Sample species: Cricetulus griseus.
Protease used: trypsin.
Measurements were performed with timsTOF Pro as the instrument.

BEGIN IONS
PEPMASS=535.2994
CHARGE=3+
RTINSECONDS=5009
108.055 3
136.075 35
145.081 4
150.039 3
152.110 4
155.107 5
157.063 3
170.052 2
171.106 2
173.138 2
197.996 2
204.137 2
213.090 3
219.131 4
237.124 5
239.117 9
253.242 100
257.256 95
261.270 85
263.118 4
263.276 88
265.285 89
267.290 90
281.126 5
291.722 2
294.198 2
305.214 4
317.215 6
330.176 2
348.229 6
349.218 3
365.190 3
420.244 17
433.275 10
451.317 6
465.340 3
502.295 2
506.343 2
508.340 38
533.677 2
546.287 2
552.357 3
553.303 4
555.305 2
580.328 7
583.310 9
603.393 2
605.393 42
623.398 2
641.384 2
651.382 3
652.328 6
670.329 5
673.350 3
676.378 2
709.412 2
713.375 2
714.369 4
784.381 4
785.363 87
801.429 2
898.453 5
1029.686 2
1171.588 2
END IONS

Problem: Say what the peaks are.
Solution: 451.317 y1 +K(tmtpro), 508.340 y2 +G, 605.393 y3 +P, 420.244 b1 +(tmtpro)-D, 583.310 b2 +Y, 670.329 b3 +S, 785.363 b4 +D, 898.453 b5 +I, 502.295 y7-18^2, 652.328 b3-18, 555.305 a2, 136.075 immonium Y, 305.214 cleaved tag

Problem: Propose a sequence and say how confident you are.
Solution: (tmtpro)-DYSDITPGK(tmtpro)
Match confidence: 99%
Other possibilities: nothing close

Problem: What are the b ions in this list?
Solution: b1, b2, b3, b4 and b5.